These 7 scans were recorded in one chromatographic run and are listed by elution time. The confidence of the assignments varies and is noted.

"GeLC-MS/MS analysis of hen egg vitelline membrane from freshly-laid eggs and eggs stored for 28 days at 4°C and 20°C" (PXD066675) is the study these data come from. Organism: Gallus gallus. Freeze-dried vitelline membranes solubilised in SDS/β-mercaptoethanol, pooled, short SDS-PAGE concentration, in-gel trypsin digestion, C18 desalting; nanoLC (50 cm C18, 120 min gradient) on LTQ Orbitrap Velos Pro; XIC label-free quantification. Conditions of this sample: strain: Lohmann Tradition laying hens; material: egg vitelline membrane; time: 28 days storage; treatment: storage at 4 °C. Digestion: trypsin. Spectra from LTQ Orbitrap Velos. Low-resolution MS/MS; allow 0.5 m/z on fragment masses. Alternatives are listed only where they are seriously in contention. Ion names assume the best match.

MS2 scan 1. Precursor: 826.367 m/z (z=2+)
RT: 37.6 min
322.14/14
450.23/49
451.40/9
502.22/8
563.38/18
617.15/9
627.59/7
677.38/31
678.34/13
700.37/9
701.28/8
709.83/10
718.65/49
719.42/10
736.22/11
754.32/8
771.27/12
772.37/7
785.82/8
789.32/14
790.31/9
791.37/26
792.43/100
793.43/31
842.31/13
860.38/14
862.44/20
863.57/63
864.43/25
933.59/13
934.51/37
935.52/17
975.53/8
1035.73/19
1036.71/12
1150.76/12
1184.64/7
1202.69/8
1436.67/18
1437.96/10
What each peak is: y2 +FR at 322.14, y3 +Q at 450.23, y4 +I at 563.38, y5 +N at 677.38, y6 +N[Deamidated] at 792.43, y7 +A at 863.57, y8 +A at 934.51, y9 +T at 1035.73, y10 +D at 1150.76, y14 at 1436.67, y14(2+) at 718.65, b6 at 502.22, b7 +D at 617.15, b9 +TA at 789.32, b10 +A at 860.38, b11 +N[Deamidated] at 975.53, y14-H2O(2+) at 709.83, b8-H2O at 700.37, b9-H2O at 771.27, b10-H2O at 842.31, b13-H2O at 1184.64, y3 13C at 451.40, y5 13C at 678.34, y6 13C at 793.43, y7 13C at 864.43, y8 13C at 935.52, y9 13C at 1036.71
Top candidate: SQGGGDDTAAN[Deamidated]NIQFR, 80%; or SQGGGDDTAANN[Deamidated]IQFR, 15%

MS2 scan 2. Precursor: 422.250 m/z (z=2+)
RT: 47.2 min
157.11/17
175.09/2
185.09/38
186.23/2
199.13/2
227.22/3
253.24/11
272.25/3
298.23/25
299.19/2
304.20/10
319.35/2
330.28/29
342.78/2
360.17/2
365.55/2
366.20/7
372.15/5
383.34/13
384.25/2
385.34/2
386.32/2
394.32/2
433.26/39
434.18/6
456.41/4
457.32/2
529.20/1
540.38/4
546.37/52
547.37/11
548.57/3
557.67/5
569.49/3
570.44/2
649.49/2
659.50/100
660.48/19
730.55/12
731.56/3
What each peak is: y2 +ER at 304.20, y3 +E at 433.26, y4 +L at 546.37, y5 +L at 659.50, y5(2+) at 330.28, y6 +A at 730.55, b2 +LA at 185.09, b3 +L at 298.23, b5 +LE at 540.38, a4 at 383.34, y1-H2O or a2 at 157.11, y3 13C at 434.18, y4 13C at 547.37, y5 13C at 660.48, y6 13C at 731.56
Top candidate: LALLEER, 99%
Modified residues: none; Calculated mass: 842.4862 Da; Explained intensity: 83%; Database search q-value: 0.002

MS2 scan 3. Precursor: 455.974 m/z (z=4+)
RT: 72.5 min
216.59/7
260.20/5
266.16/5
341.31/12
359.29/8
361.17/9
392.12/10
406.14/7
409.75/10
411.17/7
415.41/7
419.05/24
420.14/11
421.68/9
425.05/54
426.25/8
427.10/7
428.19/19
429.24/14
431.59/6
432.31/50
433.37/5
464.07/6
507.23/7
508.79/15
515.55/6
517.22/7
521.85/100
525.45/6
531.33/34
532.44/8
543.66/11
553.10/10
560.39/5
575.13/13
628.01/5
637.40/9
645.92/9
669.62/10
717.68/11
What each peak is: y2 +WR at 361.17, y3 +A at 432.31, y4 +V at 531.33, y4(2+) at 266.16, y5 +W at 717.68, y5(2+) at 359.29, b3 +KIV at 341.31, b4 +S at 428.19, b11(2+) at 553.10, b12(2+) +W at 645.92, y3 13C at 433.37, y4 13C at 532.44
Top candidate: KIVSDGN[Deamidated]GM[Oxidation]NAWVAWR, 75%; or KIVSDGNGM[Oxidation]N[Deamidated]AWVAWR, 15%

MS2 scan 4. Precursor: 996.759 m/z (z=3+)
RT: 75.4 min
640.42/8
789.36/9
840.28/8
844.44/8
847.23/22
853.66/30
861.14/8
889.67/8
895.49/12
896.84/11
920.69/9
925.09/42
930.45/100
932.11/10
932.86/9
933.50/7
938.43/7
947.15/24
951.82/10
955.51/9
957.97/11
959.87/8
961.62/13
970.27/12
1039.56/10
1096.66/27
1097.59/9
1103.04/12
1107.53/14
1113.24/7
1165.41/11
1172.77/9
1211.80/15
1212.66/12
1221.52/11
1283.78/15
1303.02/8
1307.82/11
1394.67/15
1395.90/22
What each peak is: y9 at 1039.56, y10 +G at 1096.66, y11 +D at 1211.80, y15(2+) at 853.66, y21(2+) at 1165.41, y23(2+) +FQ at 1303.02, y25(2+) +PS at 1394.67, y25(3+) at 930.45, b12 at 1283.78, b16(2+) at 889.67, b17(2+) +D at 947.15, y15-H2O(2+) at 844.44, y10 13C at 1097.59, y11 13C at 1212.66
Top candidate: LSPSFQGHVC[Carbamidomethyl]GLC[Carbamidomethyl]GNYDGN[Deamidated]GNNDFTTR, 45%; or LSPSFQGHVC[Carbamidomethyl]GLC[Carbamidomethyl]GNYDGNGNN[Deamidated]DFTTR, 25%; or LSPSFQGHVC[Carbamidomethyl]GLC[Carbamidomethyl]GNYDGNGN[Deamidated]NDFTTR, 15%

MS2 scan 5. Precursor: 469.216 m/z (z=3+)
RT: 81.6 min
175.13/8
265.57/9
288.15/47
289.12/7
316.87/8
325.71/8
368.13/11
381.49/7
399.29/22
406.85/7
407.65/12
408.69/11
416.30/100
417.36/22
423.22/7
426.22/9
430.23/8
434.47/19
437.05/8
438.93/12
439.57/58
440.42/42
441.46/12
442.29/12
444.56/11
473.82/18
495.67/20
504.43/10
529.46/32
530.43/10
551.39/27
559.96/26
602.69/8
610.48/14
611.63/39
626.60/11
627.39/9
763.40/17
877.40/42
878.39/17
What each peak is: y1 +R at 175.13, y2 +I at 288.15, y3 +Q at 416.30, y4 +I at 529.46, y9(2+) at 611.63, b6 at 763.40, b7 +N at 877.40, b7(2+) at 439.57, b8(2+) +I at 495.67, b9(2+) +Q at 559.96, y3-NH3 at 399.29, y7-H2O(2+) at 444.56, b7-H2O(2+) at 430.23, y3 13C at 417.36, y4 13C at 530.43, b7 13C at 878.39
Top candidate: SPYEDFNIQIR with an aluminium ion in place of three protons (+23.958 Da); the site is not settled, 90%

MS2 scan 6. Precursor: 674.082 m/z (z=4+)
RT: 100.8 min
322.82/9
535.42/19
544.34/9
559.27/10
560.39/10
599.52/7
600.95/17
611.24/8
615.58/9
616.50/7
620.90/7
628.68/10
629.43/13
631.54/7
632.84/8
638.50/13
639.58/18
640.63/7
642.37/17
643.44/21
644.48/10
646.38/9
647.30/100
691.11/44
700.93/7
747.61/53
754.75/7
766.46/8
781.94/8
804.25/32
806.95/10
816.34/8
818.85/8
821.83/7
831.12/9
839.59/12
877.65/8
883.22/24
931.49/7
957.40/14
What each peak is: y8 at 877.65, y12(2+) at 647.30, y13(2+) +S at 691.11, y14(2+) +L at 747.61, y15(2+) +L at 804.25, y16(2+) +A at 839.59, y17(2+) +S at 883.22, y18(3+) +C[Carbamidomethyl] at 642.37, b4 at 559.27, b9(2+) at 544.34, b10(2+) +L at 600.95, b12(2+) +LS at 700.93, y12-H2O(2+) at 638.50
Top candidate: [Carbamidomethyl]-NLC[Carbamidomethyl]NIPC[Carbamidomethyl]SALLSSDITASVNC[Carbamidomethyl]AKK, 35%

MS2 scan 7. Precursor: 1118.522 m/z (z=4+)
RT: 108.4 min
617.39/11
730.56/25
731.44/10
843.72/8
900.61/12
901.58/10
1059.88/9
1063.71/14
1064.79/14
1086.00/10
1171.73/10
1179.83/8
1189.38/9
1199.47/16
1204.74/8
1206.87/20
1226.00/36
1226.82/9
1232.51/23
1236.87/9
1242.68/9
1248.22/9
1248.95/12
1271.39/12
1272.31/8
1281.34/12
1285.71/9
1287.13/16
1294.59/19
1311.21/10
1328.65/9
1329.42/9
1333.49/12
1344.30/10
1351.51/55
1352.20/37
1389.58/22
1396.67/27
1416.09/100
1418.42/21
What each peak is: y5 at 617.39, y6 +L at 730.56, y7 +I at 843.72, y8 +G at 900.61, y9 +Y at 1063.71, y24(2+) at 1344.30, b23(2+) at 1281.34, b34(3+) at 1248.22, b36(3+) +LQ at 1328.65, y6 13C at 731.44
Top candidate: GYSLGNWVC[Carbamidomethyl]AAKFESNFNTQATNRN[Deamidated]TDGSTDYGILQINSR, 15%; or GYSLGNWVC[Carbamidomethyl]AAKFESNFN[Deamidated]TQATNRNTDGSTDYGILQINSR, 15%; or GYSLGNWVC[Carbamidomethyl]AAKFESNFNTQATN[Deamidated]RNTDGSTDYGILQINSR, 15%; or GYSLGNWVC[Carbamidomethyl]AAKFESN[Deamidated]FNTQATNRNTDGSTDYGILQINSR, 10%